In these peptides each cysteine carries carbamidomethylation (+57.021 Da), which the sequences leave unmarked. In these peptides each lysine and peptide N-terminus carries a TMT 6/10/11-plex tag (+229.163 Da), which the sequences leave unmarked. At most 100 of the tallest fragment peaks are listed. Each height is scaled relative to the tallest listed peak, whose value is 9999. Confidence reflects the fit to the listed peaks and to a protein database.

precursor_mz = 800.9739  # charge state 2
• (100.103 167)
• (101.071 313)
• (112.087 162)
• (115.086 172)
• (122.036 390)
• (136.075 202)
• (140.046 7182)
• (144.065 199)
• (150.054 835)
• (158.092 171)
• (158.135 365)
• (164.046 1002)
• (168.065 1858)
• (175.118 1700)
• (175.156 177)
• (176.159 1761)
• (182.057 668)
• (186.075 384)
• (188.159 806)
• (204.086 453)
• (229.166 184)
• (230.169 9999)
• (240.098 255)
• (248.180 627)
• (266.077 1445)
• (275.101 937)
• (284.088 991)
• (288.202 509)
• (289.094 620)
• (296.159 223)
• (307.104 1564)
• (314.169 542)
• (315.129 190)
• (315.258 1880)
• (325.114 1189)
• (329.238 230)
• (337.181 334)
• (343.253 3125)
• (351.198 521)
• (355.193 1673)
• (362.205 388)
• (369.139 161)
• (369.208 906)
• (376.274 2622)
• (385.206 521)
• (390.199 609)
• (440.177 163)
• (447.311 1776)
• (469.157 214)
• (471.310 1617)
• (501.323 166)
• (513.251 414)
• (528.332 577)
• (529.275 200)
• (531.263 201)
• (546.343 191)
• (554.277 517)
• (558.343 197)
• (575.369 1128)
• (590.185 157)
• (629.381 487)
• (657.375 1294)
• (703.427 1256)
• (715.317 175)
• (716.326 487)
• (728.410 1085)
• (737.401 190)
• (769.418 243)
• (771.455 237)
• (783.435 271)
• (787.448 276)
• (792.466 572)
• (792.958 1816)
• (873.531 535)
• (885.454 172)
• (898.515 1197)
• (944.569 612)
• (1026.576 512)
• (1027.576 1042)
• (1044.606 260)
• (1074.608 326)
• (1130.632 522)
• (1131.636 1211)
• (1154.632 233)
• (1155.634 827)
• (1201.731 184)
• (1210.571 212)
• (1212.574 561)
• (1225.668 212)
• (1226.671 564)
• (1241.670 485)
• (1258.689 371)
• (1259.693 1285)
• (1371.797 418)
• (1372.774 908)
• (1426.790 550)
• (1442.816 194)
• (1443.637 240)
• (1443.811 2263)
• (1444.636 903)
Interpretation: IQGEAAVQQAK [high]
Molecular formula: C64[13C]8H123N17[15N]2O21; Mass error: -1.1 ppm; Backbone bonds with an ion: 9 of 10; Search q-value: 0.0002; Order not fixed by the main ion series: A6-V7
Fragment ions: [(376.274, "y1 +K"), (447.311, "y2 +A"), (575.369, "y3 +Q"), (703.427, "y4 +Q"), (873.531, "y6 +AV"), (944.569, "y7 +A"), (1130.632, "y9 +GE"), (1258.689, "y10 +Q"), (343.253, "b1 +I"), (471.310, "b2 +Q"), (528.332, "b3 +G"), (657.375, "b4 +E"), (728.410, "b5 +A"), (898.515, "b7 +AV"), (1026.576, "b8 +Q"), (1154.632, "b9 +Q"), (1225.668, "b10 +A"), (558.343, "y3-NH3"), (1241.670, "y10-NH3"), (315.258, "a1"), (629.381, "a4"), (315.129, "internal QGE"), (101.071, "imm Q"), (230.169, "cleaved tag")]

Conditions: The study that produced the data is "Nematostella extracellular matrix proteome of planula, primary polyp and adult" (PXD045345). Origin (species): Nematostella vectensis. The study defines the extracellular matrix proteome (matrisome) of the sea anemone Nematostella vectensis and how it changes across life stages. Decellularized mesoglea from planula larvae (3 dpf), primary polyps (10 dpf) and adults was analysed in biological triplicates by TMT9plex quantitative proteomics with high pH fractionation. Experimental condition: material: decellularized mesoglea (extracellular matrix). The digesting enzyme was trypsin. The peptides were measured on Q Exactive.